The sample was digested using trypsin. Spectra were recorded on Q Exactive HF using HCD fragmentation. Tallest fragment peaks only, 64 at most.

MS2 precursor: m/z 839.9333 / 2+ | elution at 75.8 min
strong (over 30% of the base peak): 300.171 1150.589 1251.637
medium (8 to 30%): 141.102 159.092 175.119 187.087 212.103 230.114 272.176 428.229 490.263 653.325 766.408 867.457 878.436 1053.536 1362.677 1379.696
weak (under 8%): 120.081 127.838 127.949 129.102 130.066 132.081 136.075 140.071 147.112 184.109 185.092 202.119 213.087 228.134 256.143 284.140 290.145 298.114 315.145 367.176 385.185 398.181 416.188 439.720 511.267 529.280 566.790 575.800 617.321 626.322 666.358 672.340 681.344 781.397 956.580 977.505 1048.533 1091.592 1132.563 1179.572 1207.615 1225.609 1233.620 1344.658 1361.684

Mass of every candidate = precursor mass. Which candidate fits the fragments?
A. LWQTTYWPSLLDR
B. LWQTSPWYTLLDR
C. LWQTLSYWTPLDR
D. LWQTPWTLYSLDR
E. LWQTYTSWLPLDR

D, i.e. LWQTPWTLYSLDR. b and y ions matched to peaks: 10 for A, 10 for B, 11 for C, 14 for D and 11 for E.

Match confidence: 0.99
Peak labels: 1150.589 -> y9, 300.171 -> b2, 1251.637 -> y10, 272.176 -> a2, 1379.696 -> y11, 175.119 -> y1, 867.457 -> y7, 653.325 -> y5, 230.114 -> internal QT, 428.229 -> b3, 1362.677 -> y11-NH3, 212.103 -> internal QT-H2O, 1053.536 -> y8, 766.408 -> y6, 159.092 -> immonium W, 490.263 -> y4, 315.145 -> internal WQ, 529.280 -> b4, 575.800 -> y9^2+, 1361.684 -> y11-H2O, 202.119 -> internal QT-CO, 681.344 -> y11-H2O^2+, 284.140 -> internal PW, 617.321 -> y10-H2O^2+, 511.267 -> b4-H2O, 136.075 -> immonium Y, 385.185 -> internal TPW, 367.176 -> internal TPW-H2O, 290.145 -> y2, 1233.620 -> y10-H2O, 256.143 -> internal PW-CO, 566.790 -> y9-H2O^2+